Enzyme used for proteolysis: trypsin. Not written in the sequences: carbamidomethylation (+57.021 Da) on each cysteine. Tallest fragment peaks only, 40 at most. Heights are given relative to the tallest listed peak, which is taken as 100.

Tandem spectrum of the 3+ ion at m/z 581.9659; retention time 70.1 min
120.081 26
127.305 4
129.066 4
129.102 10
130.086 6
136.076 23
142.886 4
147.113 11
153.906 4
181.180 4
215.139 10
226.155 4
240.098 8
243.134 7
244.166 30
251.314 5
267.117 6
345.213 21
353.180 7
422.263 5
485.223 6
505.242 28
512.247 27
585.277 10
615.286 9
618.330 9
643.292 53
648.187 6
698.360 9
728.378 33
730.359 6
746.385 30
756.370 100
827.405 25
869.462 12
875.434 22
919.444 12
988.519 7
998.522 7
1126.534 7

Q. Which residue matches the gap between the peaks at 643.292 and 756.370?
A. The difference is 113.078, which corresponds to leucine or isoleucine (L/I), residue mass 113.084.

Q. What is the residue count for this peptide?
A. Its length is 14 residues.

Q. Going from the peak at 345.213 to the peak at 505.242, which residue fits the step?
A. The two peaks differ by 160.029; this matches cysteine (C) with carbamidomethylation, residue mass 160.031.

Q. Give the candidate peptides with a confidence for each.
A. ERPEMIIEQICTPK (99%)

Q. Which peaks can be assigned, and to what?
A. y1 = 147.11 | y2 = 244.17 | y3 = 345.21 | y4 = 505.24 | y5 = 618.33 | y6 = 746.39 | y7 = 875.43 | y8 = 988.52 | b4 = 512.25 | b5 = 643.29 | b6 = 756.37 | b7 = 869.46 | y1-H2O = 129.10 | y1-NH3 = 130.09 | y2-H2O = 226.16 | y6-H2O = 728.38 | internal IE-CO = 215.14 | internal IE = 243.13

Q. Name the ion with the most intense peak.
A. m/z: 756.370 | Ion: b6 | Description: the first 6 residues (ERPEMI), charge 1+

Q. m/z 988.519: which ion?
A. The identity of the m/z 988.519 peak is y8: the last 8 residues (IEQICTPK), charge 1+.

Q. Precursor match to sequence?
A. We calculate m/z 581.9638, so the error is +3.6 ppm.

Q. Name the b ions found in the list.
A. b4, b5, b6 and b7.